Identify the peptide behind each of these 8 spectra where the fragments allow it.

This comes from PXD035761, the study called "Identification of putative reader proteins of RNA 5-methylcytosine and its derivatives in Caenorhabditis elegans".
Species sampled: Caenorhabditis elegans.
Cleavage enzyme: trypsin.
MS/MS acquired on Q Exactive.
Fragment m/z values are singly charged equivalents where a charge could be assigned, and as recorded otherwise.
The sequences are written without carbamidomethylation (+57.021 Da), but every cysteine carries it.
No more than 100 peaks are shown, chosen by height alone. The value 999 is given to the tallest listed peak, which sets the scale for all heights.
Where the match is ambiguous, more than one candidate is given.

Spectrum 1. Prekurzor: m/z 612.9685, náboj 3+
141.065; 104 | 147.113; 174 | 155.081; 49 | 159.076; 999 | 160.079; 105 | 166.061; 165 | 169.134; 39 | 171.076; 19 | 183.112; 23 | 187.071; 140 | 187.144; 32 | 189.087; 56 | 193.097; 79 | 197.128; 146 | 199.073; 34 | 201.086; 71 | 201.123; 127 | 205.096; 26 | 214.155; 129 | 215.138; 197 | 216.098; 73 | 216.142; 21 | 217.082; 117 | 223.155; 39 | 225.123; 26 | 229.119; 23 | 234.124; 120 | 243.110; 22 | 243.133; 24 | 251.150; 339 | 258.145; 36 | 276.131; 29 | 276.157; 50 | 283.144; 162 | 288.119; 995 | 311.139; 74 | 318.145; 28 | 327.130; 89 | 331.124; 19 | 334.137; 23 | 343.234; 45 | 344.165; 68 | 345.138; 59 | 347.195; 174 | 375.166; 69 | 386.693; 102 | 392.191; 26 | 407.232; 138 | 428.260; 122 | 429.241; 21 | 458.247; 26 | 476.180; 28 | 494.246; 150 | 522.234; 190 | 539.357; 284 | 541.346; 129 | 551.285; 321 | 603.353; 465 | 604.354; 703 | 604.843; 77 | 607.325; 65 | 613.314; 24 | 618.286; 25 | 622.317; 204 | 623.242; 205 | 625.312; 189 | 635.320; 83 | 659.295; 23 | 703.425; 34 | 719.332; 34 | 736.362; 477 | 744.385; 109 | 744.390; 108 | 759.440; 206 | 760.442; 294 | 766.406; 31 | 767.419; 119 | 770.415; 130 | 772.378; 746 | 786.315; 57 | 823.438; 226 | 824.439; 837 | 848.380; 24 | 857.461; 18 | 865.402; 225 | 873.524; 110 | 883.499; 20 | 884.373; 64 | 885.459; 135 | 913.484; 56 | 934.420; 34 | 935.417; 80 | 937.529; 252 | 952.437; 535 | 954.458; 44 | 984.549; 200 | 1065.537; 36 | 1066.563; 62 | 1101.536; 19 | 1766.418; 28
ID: IHPGYGFLSENAGFAEK
How sure: 99%
Share of listed intensity explained: 31% | Order taken from the database: I1-H2, P3-Y5, G13-F14
Ions assigned: y1 (147.113); a2 (223.155); int(NAG) (243.110); b2 (251.150); y2-H2O (258.145); y2 (276.157); int(PGY) (318.145); int(SEN) (331.124); y3 (347.195); int(PGYG) (375.166); b7²⁺ (386.693); int(PGYGF) (522.234); y5 (551.285); y6 (622.317); b6 (625.312); y12²⁺ (635.320); y7-NH3 (719.332); y7 (736.362); a7 (744.385); b7 (772.378); y8-NH3 (848.380); a8 (857.461); y8 (865.402); b8 (885.459); y9-H2O (934.420); y9-NH3 (935.417); y9 (952.437); y10 (1065.537); b10 (1101.536)

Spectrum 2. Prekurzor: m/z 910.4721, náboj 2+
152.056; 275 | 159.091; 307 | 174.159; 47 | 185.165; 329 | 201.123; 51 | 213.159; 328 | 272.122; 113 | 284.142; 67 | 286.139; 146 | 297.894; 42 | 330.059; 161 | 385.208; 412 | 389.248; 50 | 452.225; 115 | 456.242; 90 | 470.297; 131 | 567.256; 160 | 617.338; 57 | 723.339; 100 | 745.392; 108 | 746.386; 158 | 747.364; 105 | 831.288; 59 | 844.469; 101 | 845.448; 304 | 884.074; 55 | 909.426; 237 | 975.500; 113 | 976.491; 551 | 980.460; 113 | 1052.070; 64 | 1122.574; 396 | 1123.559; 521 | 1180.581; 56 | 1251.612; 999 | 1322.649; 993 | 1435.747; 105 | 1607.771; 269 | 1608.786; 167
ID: IVGDLAQFMVQ[+0.9840]NNLTR
How sure: 65%
Next best: IVGDLAQFMVQNN[+0.9840]LTR, 20%; IVGDLAQFMVQN[+0.9840]NLTR, 10%
Too few site-determining ions to place the modification firmly.
Ions assigned (best match): a2 (185.165); b2 (213.159); int(VGD) (272.122); int(GDL) (286.139); b4 (385.208); y3 (389.248); y5 (617.338); y6 (746.386); b8 (844.469); y7 (845.448); b9 (975.500); y8 (976.491); y9 (1123.559); y10 (1251.612); y11 (1322.649); y12 (1435.747); y14 (1607.771); y14 isotope (1608.786)

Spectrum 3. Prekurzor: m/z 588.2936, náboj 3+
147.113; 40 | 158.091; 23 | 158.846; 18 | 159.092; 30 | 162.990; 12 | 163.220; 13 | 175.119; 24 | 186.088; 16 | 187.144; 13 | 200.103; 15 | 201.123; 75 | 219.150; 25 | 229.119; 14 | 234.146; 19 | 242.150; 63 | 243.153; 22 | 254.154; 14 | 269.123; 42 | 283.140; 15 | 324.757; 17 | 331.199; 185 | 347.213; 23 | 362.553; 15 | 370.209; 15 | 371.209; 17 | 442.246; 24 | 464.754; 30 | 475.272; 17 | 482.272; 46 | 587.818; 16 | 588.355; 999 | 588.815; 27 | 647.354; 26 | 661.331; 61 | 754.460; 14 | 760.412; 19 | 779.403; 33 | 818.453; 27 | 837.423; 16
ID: NATLGGTCLNVGCIPSK as its M+1 isotope
How sure: 90%
Share of listed intensity explained: 19% | Order taken from the database: N1-A2, T3-N10, G12-I14
Ions assigned: y1 (147.113); a2 (158.091); b2 (186.088); y2 (234.146); b3-H2O (269.123); y3 (331.199); y6 (661.331); y7 (760.412)

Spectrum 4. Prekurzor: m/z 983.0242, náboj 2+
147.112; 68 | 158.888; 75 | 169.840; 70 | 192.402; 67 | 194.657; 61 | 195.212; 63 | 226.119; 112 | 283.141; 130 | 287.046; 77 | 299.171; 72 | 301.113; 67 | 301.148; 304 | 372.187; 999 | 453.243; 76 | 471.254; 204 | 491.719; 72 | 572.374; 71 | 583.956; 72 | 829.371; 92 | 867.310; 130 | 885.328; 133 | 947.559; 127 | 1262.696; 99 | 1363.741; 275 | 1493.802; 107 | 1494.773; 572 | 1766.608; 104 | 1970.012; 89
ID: ATQAVMTN[+0.9840]SLFLDNVVLK
How sure: 85%
Share of listed intensity explained: 68% | Order taken from the database: A1-Q3, N8-L10, F11-D13, N14-L17
Ions assigned: y1 (147.112); b3-H2O (283.141); int(QAV) (299.171); b3 (301.148); b4 (372.187); b5-H2O (453.243); b5 (471.254); y5 (572.374); y8 (947.559); y11 (1262.696); y12 (1363.741); y13 (1494.773)

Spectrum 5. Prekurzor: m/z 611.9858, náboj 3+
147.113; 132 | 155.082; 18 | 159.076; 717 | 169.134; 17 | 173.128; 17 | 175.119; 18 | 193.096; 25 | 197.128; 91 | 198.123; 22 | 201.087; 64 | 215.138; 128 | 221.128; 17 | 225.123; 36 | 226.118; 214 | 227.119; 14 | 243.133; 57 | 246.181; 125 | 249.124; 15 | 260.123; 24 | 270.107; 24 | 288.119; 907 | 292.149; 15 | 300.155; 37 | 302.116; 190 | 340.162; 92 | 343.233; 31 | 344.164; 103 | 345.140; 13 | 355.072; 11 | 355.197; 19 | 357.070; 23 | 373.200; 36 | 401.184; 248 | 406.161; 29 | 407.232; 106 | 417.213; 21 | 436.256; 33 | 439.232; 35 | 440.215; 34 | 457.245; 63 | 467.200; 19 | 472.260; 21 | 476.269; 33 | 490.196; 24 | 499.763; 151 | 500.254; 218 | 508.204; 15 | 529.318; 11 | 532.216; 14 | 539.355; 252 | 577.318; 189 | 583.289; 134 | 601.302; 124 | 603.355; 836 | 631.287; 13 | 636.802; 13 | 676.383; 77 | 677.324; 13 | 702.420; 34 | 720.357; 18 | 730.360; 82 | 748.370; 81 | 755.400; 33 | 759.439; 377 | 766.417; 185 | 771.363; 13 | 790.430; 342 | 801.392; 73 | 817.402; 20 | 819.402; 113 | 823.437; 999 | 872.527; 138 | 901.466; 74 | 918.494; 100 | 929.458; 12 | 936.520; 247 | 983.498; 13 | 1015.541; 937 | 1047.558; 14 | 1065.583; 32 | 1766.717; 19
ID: PGM[+15.9949]VVTFAPQNVTTEVK
How sure: 80%
Next best: P[+15.9949]GMVVTFAPQNVTTEVK, 15%
Too few site-determining ions to place the modification firmly.
Ions assigned (best match): y1 (147.113); b2 (155.082); y2 (246.181); b3 (302.116); int(PQN) (340.162); b4 (401.184); int(TFAP) (417.213); b5-CH4SO (436.256); int(PQNV) (439.232); a5 (472.260); y4 (476.269); y9-NH3²⁺ (499.763); b5 (500.254); y5 (577.318); b6-H2O (583.289); b6 (601.302); y6 (676.383); b7-H2O (730.360); b7 (748.370); y7 (790.430); b8-H2O (801.392); b8 (819.402); y8-NH3 (901.466); y8 (918.494); y9 (1015.541)

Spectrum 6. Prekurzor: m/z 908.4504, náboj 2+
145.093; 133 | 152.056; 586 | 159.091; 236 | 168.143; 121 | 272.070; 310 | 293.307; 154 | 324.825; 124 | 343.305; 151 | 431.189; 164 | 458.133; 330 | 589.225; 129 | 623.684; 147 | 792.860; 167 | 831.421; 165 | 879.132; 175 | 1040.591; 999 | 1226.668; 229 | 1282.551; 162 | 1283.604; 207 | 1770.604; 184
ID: ECADLWPRIAANAGSIA as its M+1 isotope
How sure: 60%
Ions assigned: W immonium (159.091); b2-H2O (272.070); b4-H2O (458.133); b5 (589.225); y11 (1040.591); y12 (1226.668); b11 (1283.604)

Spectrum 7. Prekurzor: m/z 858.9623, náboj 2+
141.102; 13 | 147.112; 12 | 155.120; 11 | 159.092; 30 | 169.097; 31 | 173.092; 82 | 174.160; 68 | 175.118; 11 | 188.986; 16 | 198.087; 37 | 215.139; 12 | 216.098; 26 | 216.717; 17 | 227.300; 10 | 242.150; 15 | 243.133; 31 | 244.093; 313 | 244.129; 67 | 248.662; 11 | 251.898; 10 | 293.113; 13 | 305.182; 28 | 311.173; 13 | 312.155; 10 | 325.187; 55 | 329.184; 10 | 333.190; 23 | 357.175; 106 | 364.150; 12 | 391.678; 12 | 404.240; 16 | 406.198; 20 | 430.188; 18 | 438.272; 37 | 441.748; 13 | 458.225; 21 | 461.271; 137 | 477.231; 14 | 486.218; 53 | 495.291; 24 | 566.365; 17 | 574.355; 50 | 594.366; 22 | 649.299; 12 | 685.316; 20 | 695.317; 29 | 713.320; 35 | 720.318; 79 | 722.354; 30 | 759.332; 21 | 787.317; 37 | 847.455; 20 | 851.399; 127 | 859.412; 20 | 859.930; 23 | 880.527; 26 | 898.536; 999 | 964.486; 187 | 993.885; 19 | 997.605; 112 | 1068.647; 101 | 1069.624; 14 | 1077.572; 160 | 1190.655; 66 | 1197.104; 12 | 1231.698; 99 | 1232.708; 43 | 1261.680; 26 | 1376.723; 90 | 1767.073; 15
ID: N[+0.9840]QLEYAVPGGLIGVGTK
How sure: 80%
Next best: NQ[+0.9840]LEYAVPGGLIGVGTK, 20%
Too few site-determining ions to place the modification firmly.
Ions assigned (best match): y1 (147.112); int(LE-CO) (215.139); a2 (216.098); int(QL) (242.150); int(LE) (243.133); b2 (244.093); int(EY) (293.113); y3 (305.182); int(VPGG) (311.173); int(AVPG) (325.187); a3 (329.184); b3 (357.175); int(EYA) (364.150); int(LEY) (406.198); int(PGGLI) (438.272); a4 (458.225); y5 (461.271); int(LEYA) (477.231); b4 (486.218); int(PGGLIG) (495.291); y6 (574.355); b6 (720.318); y10-H2O (880.527); y10 (898.536); y11 (997.605); y12 (1068.647); y13 (1231.698); y13 isotope (1232.708)

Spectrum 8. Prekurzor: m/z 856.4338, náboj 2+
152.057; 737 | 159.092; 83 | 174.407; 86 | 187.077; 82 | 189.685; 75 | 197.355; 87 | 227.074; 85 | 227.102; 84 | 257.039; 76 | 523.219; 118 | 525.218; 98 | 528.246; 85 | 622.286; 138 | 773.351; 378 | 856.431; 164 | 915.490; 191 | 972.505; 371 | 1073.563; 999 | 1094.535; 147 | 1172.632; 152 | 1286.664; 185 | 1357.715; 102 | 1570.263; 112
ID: GPEAANVTGPAGVNVSGSK
How sure: 90%
Share of listed intensity explained: 54% | Order taken from the database: G1-A4, P10-K19
Ions assigned: int(PE) (227.102); b6-NH3 (523.219); b7-NH3 (622.286); p²⁺ (856.431); y10 (915.490); y11 (972.505); y12 (1073.563); y13 (1172.632); y14 (1286.664); y15 (1357.715)